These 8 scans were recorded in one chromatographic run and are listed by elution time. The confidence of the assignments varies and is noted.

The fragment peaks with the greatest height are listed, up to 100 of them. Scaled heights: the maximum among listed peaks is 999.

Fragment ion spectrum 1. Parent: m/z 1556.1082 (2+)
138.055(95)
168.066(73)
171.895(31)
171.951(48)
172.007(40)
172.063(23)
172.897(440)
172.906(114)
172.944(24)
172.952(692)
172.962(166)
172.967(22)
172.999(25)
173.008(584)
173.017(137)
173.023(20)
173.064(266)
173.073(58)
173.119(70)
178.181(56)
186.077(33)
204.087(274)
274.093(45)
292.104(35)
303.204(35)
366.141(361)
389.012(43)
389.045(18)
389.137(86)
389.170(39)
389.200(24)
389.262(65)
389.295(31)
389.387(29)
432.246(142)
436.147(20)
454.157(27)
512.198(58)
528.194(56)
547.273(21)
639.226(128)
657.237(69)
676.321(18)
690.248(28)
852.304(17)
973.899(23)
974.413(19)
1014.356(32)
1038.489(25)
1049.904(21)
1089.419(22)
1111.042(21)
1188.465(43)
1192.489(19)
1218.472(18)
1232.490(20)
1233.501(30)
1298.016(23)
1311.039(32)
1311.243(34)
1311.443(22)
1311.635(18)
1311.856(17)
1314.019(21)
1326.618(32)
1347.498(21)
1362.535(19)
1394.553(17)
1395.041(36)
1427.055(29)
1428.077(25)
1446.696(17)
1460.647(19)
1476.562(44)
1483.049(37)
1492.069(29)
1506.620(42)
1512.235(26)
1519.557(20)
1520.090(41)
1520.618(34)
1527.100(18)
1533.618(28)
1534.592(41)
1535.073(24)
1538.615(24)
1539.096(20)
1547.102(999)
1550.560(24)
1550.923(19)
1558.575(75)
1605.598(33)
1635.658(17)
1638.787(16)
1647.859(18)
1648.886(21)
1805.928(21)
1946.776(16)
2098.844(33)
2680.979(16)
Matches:
1) EEEEEGEKEEEEEGQEEEEEEDEGVK - 99%
Fragment matches:
303.204	y3
432.246	y4
547.273	y5
676.321	y6
1192.489	y10
1506.620	y13
1635.658	y14
1233.501	y21^2+
1298.016	y22^2+
1362.535	y23^2+
1427.055	y24^2+
1089.419	b9
1218.472	b10
1347.498	b11
1476.562	b12
1605.598	b13
1483.049	b25^2+
1547.102	parent-18^2+

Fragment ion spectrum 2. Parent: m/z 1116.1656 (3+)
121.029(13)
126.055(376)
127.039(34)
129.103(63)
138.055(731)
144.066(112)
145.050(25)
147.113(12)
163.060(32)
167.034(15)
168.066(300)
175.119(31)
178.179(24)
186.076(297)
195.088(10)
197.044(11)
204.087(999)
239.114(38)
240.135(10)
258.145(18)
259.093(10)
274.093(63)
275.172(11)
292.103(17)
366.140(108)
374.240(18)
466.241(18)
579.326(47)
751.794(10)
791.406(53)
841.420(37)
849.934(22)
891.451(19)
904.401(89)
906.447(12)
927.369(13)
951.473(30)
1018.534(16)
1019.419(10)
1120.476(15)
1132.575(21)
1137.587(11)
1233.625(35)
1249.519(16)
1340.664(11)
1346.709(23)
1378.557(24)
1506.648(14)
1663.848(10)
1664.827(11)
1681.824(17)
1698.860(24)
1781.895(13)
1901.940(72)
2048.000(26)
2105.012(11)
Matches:
1) GKPGPDTQSEDIEEEEVKEETDPSEEESAR - 60%
2) other - 40%
Fragment matches:
175.119	y1
904.401	y8
1019.419	y9
1120.476	y10
1249.519	y11
1378.557	y12
1506.648	y13

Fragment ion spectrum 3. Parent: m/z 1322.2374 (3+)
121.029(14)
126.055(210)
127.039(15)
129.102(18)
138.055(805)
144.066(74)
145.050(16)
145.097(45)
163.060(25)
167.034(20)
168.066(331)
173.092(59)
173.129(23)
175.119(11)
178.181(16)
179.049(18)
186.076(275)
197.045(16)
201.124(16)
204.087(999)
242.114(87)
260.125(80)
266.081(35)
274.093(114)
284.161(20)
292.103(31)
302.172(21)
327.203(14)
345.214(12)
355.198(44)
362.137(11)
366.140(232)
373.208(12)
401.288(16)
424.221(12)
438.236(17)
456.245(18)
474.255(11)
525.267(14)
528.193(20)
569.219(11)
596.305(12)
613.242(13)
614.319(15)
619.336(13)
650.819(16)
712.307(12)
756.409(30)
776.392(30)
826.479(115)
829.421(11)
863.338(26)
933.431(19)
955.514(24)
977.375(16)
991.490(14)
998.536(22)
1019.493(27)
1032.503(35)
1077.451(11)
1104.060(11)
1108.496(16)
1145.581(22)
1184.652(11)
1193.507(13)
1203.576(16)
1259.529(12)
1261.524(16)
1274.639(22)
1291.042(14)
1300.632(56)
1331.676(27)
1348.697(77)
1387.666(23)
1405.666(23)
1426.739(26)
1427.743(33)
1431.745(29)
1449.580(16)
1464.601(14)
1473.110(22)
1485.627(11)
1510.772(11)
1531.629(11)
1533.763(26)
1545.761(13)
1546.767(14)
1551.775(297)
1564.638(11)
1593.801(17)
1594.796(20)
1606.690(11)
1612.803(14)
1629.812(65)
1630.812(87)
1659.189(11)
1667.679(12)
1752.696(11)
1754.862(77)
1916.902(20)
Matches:
1) TASLTSASSVDGSRPQPC(cam)AHSDSSEGMGQVNHTMEVSC(cam) - 90%
Fragment matches:
179.049	y1
266.081	y2
863.338	y7
977.375	y8
1261.524	y11
1449.580	y13
1752.696	y16
1473.110	y27^2+
173.092	b2
260.125	b3
373.208	b4
474.255	b5
1545.761	b16
1464.601	y27-17^2+
242.114	b3-18
355.198	b4-18
456.245	b5-18
614.319	b7-18
145.097	a2
345.214	a4
1546.767	b16 13C

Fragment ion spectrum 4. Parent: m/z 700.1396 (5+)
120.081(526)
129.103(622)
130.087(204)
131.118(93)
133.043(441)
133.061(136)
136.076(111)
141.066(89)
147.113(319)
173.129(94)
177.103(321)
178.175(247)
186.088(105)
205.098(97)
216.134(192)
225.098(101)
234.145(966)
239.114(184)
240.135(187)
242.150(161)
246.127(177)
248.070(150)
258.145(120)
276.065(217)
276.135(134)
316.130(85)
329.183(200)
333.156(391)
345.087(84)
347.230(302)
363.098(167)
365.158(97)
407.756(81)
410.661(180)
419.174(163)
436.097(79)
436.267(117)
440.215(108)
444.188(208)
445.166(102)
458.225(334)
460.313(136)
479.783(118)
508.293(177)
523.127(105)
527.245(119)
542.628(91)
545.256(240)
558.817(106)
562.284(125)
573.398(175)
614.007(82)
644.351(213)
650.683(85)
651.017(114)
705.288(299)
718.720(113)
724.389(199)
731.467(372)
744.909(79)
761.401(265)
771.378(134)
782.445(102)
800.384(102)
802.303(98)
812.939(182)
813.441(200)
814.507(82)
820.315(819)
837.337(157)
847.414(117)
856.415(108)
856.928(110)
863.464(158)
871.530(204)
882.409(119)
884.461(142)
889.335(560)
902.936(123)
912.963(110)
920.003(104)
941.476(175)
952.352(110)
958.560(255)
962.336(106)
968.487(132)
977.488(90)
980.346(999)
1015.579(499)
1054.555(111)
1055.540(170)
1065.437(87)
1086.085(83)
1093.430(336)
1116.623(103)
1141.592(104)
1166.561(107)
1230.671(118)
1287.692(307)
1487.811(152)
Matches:
1) KEAKSC(cam)DC(cam)LQGFQLTHSLGGGTDSGMGTLLISK - 90%
Fragment matches:
147.113	y1
234.145	y2
347.230	y3
460.313	y4
573.398	y5
731.467	y7
258.145	b2
329.183	b3
129.103	y1-18
130.087	y1-17
216.134	y2-18
240.135	b2-18
120.081	Imm-F
133.043	Imm-C(cam)

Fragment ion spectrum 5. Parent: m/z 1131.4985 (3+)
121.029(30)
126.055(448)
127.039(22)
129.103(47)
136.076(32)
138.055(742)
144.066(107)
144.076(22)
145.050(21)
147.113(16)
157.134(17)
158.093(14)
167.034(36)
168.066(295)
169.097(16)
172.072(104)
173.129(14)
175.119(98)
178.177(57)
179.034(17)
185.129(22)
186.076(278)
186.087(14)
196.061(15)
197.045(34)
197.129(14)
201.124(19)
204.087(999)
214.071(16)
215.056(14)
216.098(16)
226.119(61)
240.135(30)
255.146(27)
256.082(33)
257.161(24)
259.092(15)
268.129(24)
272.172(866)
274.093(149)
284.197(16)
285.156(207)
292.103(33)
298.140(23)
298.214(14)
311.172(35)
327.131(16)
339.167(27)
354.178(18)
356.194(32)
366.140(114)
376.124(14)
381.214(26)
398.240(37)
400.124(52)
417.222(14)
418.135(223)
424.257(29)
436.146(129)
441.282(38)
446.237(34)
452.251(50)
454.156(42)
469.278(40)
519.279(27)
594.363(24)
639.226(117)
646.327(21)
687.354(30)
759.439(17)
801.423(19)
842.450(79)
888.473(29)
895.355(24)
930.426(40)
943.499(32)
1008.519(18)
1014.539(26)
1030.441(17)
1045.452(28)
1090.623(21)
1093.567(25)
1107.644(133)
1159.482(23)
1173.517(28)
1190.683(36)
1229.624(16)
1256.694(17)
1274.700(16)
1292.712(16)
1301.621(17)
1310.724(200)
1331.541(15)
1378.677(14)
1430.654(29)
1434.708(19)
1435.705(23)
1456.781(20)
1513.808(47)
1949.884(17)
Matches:
1) NGILAIEGTGSDVDDDMSGDEKQDNESNVDPR - 90%
Fragment matches:
175.119	y1
272.172	y2
930.426	y8
1045.452	y9
1173.517	y10
1301.621	y11
1430.654	y12
172.072	b2
285.156	b3
398.240	b4
469.278	b5
158.093	y1-17
255.146	y2-17
268.129	b3-17
381.214	b4-17
452.251	b5-17
144.076	a2
257.161	a3
441.282	a5
216.098	internal-GTG
284.197	internal-GIL
298.214	internal-ILA

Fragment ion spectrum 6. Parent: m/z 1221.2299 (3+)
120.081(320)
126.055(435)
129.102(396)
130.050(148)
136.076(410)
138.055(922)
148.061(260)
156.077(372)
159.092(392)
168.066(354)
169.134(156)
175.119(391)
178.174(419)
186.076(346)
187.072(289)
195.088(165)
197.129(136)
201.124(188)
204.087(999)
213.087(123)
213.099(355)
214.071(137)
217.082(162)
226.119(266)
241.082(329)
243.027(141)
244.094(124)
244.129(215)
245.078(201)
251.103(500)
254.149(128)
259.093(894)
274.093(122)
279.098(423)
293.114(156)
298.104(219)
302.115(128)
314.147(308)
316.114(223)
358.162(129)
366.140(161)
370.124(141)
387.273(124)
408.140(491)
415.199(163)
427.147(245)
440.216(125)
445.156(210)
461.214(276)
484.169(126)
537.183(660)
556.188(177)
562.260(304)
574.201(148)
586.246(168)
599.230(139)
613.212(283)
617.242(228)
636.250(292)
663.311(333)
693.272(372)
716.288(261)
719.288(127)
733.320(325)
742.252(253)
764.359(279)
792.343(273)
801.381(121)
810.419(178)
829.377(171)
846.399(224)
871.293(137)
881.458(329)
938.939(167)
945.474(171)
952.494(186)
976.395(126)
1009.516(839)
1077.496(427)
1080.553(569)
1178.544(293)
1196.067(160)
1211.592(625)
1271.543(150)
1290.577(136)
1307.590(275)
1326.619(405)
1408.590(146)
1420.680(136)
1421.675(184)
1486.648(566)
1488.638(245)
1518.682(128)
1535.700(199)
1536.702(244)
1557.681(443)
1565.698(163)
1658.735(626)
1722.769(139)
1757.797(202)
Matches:
1) DEDKESTFGYVHGVSGPVVTAC(cam)DMAGAAMYELVR - 99%
Fragment matches:
175.119	y1
387.273	y3
810.419	y6
881.458	y7
952.494	y8
1009.516	y9
1080.553	y10
1211.592	y11
1326.619	y12
1486.648	y13
1557.681	y14
1658.735	y15
1757.797	y16
1196.067	y23^2+
245.078	b2
617.242	b5
1271.543	b11
733.320	b13^2+
599.230	b5-18
217.082	a2
226.119	internal-GVS-18
244.129	internal-GVS
254.149	internal-GPV
120.081	Imm-F
136.076	Imm-Y

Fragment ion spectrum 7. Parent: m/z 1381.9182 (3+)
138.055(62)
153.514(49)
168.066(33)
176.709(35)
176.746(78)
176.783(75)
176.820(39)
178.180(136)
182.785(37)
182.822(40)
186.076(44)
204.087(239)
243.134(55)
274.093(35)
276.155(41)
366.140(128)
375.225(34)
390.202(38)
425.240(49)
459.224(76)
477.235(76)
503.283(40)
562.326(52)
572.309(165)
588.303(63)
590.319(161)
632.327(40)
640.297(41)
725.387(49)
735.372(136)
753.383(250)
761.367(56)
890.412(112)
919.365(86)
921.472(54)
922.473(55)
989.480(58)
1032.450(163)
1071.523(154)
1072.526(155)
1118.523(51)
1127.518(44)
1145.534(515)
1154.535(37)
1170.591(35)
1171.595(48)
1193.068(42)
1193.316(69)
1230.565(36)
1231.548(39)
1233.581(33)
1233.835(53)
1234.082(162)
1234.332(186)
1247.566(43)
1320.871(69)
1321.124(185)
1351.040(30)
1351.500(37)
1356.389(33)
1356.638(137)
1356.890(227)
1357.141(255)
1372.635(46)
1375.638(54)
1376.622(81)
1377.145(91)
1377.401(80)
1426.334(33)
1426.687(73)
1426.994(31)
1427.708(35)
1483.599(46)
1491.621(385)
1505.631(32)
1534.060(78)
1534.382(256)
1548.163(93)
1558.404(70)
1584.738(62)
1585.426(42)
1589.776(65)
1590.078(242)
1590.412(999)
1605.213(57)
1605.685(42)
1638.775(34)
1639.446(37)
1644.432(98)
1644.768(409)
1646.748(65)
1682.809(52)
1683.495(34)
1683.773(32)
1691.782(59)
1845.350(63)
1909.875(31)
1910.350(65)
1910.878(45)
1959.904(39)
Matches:
1) (ac)-M(ox)QAM(ox)DGEVLLPALYEEEEEEEEEEEEVEEEQVEK - 90%
Fragment matches:
276.155	y2
375.225	y3
503.283	y4
632.327	y5
761.367	y6
890.412	y7
989.480	y8
1118.523	y9
1247.566	y10
1351.040	y21^2+
1491.621	y24^2+
1548.163	y25^2+

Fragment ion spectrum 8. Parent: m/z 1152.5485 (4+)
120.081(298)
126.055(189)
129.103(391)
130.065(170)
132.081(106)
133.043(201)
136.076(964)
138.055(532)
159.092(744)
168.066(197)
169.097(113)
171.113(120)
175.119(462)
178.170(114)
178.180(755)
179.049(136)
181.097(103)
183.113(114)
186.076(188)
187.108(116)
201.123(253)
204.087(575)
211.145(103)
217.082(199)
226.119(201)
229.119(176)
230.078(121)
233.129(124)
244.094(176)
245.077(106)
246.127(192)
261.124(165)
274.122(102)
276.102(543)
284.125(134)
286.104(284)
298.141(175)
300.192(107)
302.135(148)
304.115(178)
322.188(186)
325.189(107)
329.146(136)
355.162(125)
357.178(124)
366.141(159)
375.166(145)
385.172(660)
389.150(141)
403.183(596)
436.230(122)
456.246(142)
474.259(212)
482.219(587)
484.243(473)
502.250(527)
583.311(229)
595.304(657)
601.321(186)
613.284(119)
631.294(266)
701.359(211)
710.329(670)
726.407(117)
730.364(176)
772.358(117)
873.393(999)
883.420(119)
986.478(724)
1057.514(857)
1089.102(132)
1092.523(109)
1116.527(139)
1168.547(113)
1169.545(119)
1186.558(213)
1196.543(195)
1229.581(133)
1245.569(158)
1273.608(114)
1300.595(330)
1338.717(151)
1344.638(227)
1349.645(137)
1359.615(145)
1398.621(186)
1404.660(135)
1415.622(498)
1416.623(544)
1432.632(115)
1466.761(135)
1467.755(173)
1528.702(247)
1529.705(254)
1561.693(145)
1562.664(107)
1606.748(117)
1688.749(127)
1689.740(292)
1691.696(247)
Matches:
1) VSDTVVEPYNATLSIHQLVENTDETYC(cam)IDNEALYDIC(cam)FR - 90%
Fragment matches:
175.119	y1
322.188	y2
482.219	y3
595.304	y4
710.329	y5
873.393	y6
986.478	y7
1057.514	y8
1186.558	y9
1300.595	y10
1415.622	y11
1528.702	y12
1688.749	y13
1168.547	y29^3+
187.108	b2
302.135	b3
403.183	b4
502.250	b5
601.321	b6
730.364	b7
1432.632	y23-17^2+
169.097	b2-18
284.125	b3-18
385.172	b4-18
484.243	b5-18
583.311	b6-18
474.259	a5
183.113	internal-TV-18
201.123	internal-TV
217.082	internal-DT
229.119	internal-VE
230.078	internal-DN
233.129	internal-PY-28
244.094	internal-EN
245.077	internal-DE
246.127	internal-C(cam)I-28
261.124	internal-PY
274.122	internal-C(cam)I
286.104	internal-SDT-18
300.192	internal-TVV
304.115	internal-SDT
375.166	internal-PYN
389.150	internal-C(cam)ID
456.246	internal-LVEN
120.081	Imm-F
133.043	Imm-C(cam)
136.076	Imm-Y
1416.623	y11 13C
1529.705	y12 13C

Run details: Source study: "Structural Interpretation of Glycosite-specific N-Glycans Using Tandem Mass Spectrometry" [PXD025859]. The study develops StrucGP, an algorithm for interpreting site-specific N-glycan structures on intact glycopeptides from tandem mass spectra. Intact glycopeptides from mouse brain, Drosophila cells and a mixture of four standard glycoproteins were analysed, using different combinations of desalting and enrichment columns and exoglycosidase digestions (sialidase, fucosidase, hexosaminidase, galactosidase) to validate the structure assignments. Enzyme used for proteolysis: trypsin. Measured on Orbitrap Fusion Lumos (HCD).